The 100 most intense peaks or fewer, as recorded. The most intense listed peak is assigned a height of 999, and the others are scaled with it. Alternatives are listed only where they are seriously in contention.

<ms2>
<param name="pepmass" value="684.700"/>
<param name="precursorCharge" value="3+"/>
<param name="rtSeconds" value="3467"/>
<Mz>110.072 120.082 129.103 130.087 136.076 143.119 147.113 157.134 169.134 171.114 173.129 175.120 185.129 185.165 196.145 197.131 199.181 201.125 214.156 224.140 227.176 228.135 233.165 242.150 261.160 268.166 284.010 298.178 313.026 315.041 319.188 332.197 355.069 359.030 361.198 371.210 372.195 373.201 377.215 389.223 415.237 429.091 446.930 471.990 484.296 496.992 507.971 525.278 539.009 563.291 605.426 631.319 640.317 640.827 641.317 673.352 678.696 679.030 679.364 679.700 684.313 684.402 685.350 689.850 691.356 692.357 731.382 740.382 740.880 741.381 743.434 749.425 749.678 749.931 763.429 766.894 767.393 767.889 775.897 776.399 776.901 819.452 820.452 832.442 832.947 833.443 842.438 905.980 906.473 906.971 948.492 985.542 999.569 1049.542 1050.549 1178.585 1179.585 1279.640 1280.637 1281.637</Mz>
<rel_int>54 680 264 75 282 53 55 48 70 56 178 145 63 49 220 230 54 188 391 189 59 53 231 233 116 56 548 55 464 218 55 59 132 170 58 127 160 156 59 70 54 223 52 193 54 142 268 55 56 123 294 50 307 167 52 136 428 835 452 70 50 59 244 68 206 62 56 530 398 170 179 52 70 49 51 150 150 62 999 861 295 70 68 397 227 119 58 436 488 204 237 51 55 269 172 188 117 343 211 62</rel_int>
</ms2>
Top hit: QLFIATVTETEKQWTTR, probability 99%
Formula: C92H146N24O29; Theoretical neutral mass: 2051.0688 Da; Bonds covered: 14 of 16; Protein's organism: Homo sapiens; Order taken from the database: Q1-L2
Ions assigned:
120.082	imm F
157.134	int IA-CO
173.129	int TV-CO
175.120	y1
185.129	int IA
201.125	int TV
214.156	a2
224.140	b2-H2O
233.165	int LF-CO
242.150	b2
261.160	int LF
332.197	int FIA
371.210	b3-H2O
372.195	b3-NH3
377.215	y3
389.223	b3
484.296	b4-H2O
525.278	y8^2+
563.291	y4
631.319	y10-H2O^2+
640.317	y10^2+
673.352	y5-H2O
678.696	precursor-H2O^3+
679.030	precursor-NH3^3+
679.364	precursor-NH3^3+ M+1
679.700	precursor-NH3^3+ M+2
689.850	y11^2+
691.356	y5
692.357	y5 M+1
731.382	y12-H2O^2+
740.382	y12^2+
740.880	y12^2+ M+1
741.381	y12^2+ M+2
766.894	y13-H2O^2+
767.393	y13-H2O^2+ M+1
767.889	y13-H2O^2+ M+2
775.897	y13^2+
776.399	y13^2+ M+1
776.901	y13^2+ M+2
819.452	y6
820.452	y6 M+1
832.442	y14^2+
832.947	y14^2+ M+1
833.443	y14^2+ M+2
905.980	y15^2+
948.492	y7
985.542	b9-H2O
1049.542	y8
1050.549	y8 M+1
1178.585	y9
1179.585	y9 M+1
1279.640	y10
1280.637	y10 M+1
1281.637	y10 M+2

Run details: Sample: Homo sapiens. Proteins were subjected to digestion with trypsin. Fragmented using HCD.